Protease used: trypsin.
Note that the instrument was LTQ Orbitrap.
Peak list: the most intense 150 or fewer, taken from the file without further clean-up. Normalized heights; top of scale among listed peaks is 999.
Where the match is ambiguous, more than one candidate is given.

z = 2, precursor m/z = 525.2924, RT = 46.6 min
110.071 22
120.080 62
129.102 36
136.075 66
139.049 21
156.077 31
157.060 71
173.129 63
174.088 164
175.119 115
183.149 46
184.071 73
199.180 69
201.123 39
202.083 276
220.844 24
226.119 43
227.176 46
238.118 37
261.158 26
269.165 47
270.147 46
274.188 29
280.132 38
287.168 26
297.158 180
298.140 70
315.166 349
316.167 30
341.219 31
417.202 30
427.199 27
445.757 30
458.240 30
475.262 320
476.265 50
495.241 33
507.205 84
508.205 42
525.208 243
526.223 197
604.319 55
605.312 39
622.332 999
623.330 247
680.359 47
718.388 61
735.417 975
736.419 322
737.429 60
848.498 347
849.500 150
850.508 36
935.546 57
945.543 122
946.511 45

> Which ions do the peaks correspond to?
175.119 [y1] | 274.188 [y2] | 475.262 [y4] | 622.332 [y5] | 735.417 [y6] | 848.498 [y7] | 202.083 [b2] | 315.166 [b3] | 458.240 [y4-NH3] | 604.319 [y5-H2O] | 718.388 [y6-NH3] | 184.071 [b2-H2O] | 297.158 [b3-H2O] | 298.140 [b3-NH3] | 174.088 [a2] | 287.168 [a3] | 173.129 [int SL-CO] | 199.180 [int LL-CO] | 201.123 [int SL] | 227.176 [int LL] | 261.158 [int LF] | 120.080 [Imm-F] | 316.167 [b3 13C] | 476.265 [y4 13C] | 623.330 [y5 13C] | 736.419 [y6 13C] | 849.500 [y7 13C] | 850.508 [y7 13C2]

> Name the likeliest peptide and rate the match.
NSLLFSNVR (almost certain)

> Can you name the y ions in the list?
y1, y2, y4, y5, y6 and y7.

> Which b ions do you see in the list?
b2 and b3.

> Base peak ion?
The peak at m/z 622.332 is y5: the last 5 residues (FSNVR), charge 1+.

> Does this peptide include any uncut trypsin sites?
No.